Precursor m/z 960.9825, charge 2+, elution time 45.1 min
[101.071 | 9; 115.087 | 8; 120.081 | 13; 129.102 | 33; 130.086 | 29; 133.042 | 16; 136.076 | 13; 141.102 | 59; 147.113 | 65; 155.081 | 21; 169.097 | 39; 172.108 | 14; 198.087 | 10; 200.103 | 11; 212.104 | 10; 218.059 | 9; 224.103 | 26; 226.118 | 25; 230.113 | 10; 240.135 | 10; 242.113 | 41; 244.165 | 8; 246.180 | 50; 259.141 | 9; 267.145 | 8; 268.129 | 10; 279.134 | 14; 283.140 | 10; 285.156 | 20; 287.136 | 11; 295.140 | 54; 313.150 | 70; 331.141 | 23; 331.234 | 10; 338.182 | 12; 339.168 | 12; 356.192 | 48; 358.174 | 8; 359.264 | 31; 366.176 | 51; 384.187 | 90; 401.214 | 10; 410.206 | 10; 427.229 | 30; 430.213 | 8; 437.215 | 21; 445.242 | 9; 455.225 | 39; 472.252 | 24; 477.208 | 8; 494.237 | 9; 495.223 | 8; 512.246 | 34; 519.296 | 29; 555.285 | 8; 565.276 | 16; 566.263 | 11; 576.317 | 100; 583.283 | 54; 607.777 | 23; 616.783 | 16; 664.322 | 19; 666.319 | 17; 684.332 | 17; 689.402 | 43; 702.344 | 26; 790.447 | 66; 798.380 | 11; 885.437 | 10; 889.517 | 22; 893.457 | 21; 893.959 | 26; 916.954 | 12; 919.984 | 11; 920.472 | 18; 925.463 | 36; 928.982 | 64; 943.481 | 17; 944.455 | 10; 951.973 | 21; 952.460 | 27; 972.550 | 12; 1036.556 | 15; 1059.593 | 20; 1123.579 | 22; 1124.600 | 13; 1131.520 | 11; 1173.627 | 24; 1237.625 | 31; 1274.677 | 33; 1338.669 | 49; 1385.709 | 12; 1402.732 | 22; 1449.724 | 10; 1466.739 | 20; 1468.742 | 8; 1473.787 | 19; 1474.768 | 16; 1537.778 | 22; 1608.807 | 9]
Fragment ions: 147.113 = y1 | 246.180 = y2 | 359.264 = y3 | 519.296 = y4 | 576.317 = y5 | 689.402 = y6 | 790.447 = y7 | 889.517 = y8 | 1036.556 = y9 | 1123.579 = y10 | 1237.625 = y11 | 1338.669 = y12 | 1466.739 = y13 | 1537.778 = y14 | 1608.807 = y15 | 925.463 = y18++ | 169.097 = b2 | 226.118 = b3 | 313.150 = b4 | 384.187 = b5 | 455.225 = b6 | 583.283 = b7 | 684.332 = b8 | 798.380 = b9 | 1131.520 = b12 | 129.102 = y1-H2O | 130.086 = y1-NH3 | 972.550 = y9-CH4SO | 1059.593 = y10-CH4SO | 1173.627 = y11-CH4SO | 1274.677 = y12-CH4SO | 1402.732 = y13-CH4SO | 893.457 = y18-CH4SO++ | 916.954 = y18-NH3++ | 295.140 = b4-H2O | 366.176 = b5-H2O | 437.215 = b6-H2O | 565.276 = b7-H2O | 566.263 = b7-NH3 | 666.319 = b8-H2O | 141.102 = a2 | 285.156 = a4 | 356.192 = a5 | 427.229 = a6 | 555.285 = a7 | 928.982 = prec-CH4SO++ | 951.973 = prec-H2O++ | 952.460 = prec-NH3++ | 155.081 = int. PG | 172.108 = int. AQ-CO | 200.103 = int. AQ | 212.104 = int. QT-H2O | 218.059 = int. GC(+57.02) | 224.103 = int. PGS-H2O | 230.113 = int. QT | 242.113 = int. PGS | 287.136 = int. GSAA | 331.141 = int. LGC(+57.02) | 358.174 = int. SAAQ | 430.213 = int. GC(+57.02)LV | 512.246 = int. PGSAAQ | 101.071 = immonium Q | 133.042 = immonium C(cam) | 893.959 = y18-CH4SO++ 13C
Best match: APGSAAQTNSM(+15.99)VTLGC(+57.02)LVK
Posterior probability: 0.99
Competing matches: none
Modifications: oxidation on M11 and carbamidomethylation on C16
Elemental formula: C79H137N23O28S2
Theoretical neutral mass: 1919.9445 Da
Precursor error: +3.1 ppm
Explained intensity: 81%
Backbone bonds with an ion: 18 of 18
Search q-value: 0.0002
Cleavage: one end was not made by the enzyme

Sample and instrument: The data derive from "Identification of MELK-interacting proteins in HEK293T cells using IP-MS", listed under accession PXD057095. Taxonomy: Homo sapiens. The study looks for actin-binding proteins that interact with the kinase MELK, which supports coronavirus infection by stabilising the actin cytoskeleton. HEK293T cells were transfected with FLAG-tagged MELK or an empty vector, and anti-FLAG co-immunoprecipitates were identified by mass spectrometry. Recorded for this sample: strain: HEK293T; material: cell lysate; extract: anti-FLAG immunoprecipitate, 3×FLAG peptide eluate; time: 48 h after transfection. Digestion was done with trypsin. Fragment spectra were generated by HCD and measured on Q Exactive HF.